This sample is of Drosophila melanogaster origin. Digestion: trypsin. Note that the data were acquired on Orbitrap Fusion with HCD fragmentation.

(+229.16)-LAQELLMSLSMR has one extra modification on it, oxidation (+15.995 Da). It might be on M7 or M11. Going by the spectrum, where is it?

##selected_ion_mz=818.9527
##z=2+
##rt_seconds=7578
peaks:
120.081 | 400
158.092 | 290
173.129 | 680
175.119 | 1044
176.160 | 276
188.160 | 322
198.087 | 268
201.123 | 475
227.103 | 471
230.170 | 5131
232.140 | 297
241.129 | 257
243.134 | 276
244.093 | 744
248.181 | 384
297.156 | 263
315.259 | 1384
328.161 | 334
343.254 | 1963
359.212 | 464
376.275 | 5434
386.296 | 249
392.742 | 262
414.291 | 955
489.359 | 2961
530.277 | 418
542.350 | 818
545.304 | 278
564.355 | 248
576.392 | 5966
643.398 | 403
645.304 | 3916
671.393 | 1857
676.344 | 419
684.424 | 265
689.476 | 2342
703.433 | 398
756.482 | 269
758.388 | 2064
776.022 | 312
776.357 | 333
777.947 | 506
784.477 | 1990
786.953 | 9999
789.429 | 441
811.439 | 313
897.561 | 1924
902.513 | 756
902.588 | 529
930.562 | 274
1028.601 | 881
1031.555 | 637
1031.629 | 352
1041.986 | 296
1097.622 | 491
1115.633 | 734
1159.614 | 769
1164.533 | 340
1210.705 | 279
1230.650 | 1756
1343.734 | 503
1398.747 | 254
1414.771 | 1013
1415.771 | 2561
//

The modification must be on M11, not on M7, to fit b7 at 1028.601 and b8 at 1115.633. So it is M11: (+229.16)-LAQELLMSLSM(+15.99)R.

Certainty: very high, 99%
Annotated peaks:
158.092,y1-NH3
175.119,y1
230.170,intact tag
315.259,a1
343.254,b1
386.296,a2
414.291,b2
542.350,b3
545.304,y5-CH4SO
643.398,a4
671.393,b4
676.344,y6-CH4SO
756.482,a5
784.477,b5
786.953,precursor-CH4SO++
789.429,y7-CH4SO
897.561,b6
902.513,y8-CH4SO
1028.601,b7
1031.555,y9-CH4SO
1097.622,b8-H2O
1115.633,b8
1159.614,y10-CH4SO
1210.705,b9-H2O
1230.650,y11-CH4SO